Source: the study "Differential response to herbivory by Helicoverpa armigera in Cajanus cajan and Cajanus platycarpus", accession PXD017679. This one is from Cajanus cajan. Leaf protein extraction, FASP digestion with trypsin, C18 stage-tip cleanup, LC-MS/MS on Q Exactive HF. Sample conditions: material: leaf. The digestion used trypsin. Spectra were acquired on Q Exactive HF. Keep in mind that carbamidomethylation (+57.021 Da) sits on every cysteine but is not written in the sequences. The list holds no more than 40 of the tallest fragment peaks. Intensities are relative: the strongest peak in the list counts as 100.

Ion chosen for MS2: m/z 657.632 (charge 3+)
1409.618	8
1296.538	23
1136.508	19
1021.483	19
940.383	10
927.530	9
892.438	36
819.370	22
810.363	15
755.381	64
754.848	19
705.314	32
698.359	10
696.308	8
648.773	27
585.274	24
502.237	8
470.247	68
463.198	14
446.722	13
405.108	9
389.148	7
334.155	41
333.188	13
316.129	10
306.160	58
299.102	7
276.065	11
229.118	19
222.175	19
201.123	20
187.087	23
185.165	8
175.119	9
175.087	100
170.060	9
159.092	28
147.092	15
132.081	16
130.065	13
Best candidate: FWEVICDEHGIDHTGR [almost certain]
Mods: only the fixed ones
Elemental formula: C86H123N25O27S
Calculated monoisotopic mass: 1969.8741 Da
Bond coverage: 13 of 15
Source protein: Tubulin beta chain (KK1_026095, A0A151SB65)
Organism: Cajanus cajan
Interpreted peaks:
159.092 → immonium W
175.119 → y1
201.123 → internal EV-CO
229.118 → internal EV
276.065 → internal CD
306.160 → a2
316.129 → internal WE
333.188 → y3
334.155 → b2
389.148 → internal ICD
405.108 → internal CDE
446.722 → y8²⁺
463.198 → b3
470.247 → y4
502.237 → y9-H2O²⁺
585.274 → y5
648.773 → y11²⁺
696.308 → y12-H2O²⁺
698.359 → y6
705.314 → y12²⁺
754.848 → y13²⁺
755.381 → y7
810.363 → y14-H2O²⁺
819.370 → y14²⁺
892.438 → y8
1021.483 → y9
1136.508 → y10
1296.538 → y11
1409.618 → y12